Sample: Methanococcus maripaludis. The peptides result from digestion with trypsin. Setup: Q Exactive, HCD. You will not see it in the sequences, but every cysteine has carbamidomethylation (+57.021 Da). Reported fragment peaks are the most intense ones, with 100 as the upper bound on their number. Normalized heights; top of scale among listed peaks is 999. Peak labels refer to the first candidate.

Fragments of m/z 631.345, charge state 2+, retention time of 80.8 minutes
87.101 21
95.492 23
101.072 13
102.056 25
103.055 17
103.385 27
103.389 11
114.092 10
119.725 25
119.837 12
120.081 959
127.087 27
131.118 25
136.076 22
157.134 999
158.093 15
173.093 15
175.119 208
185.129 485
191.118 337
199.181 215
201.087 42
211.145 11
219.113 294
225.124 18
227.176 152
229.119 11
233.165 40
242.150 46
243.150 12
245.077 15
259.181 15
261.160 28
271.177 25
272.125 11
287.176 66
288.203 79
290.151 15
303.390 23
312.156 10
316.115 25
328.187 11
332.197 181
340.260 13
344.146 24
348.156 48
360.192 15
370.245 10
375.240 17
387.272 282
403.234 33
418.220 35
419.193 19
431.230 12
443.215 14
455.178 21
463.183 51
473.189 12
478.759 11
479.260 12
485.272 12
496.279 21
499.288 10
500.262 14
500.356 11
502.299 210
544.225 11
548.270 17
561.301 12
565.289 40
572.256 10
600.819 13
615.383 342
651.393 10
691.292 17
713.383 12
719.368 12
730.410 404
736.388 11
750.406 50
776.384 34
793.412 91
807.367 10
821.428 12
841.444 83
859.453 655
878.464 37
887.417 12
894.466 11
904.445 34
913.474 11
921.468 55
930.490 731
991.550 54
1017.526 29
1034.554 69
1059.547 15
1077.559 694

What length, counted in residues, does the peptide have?
Its length is 11 residues.

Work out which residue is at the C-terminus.
R, that is, arginine.

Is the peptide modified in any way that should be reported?
Modifications to report: none.

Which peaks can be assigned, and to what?
- 175.119: y1 +R
- 288.203: y2 +L
- 387.272: y3 +V
- 502.299: y4 +D
- 615.383: y5 +I
- 730.410: y6 +D
- 859.453: y7 +E
- 930.490: y8 +A
- 1077.559: y9 +F
- 185.129: b2 +AI
- 332.197: b3 +F
- 403.234: b4 +A
- 158.093: y1-NH3
- 271.177: y2-NH3
- 370.245: y3-NH3
- 485.272: y4-NH3
- 713.383: y6-NH3
- 841.444: y7-H2O
- 1059.547: y9-H2O
- 157.134: a2
- 375.240: a4
- 173.093: AE-CO internal
- 191.118: FA-CO internal
- 201.087: AE internal
- 219.113: FA internal
- 229.119: DI internal
- 233.165: IF-CO internal
- 245.077: ED internal
- 261.160: IF internal
- 316.115: AED internal
- 328.187: IDV internal
- 344.146: DID internal
- 348.156: FAE internal
- 443.215: DIDV internal
- 463.183: FAED internal
- 473.189: EDID internal
- 102.056: imm. E
- 120.081: imm. F

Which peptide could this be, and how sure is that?
AIFAEDIDVLR
Match confidence: 99%

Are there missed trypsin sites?
The peptide contains none.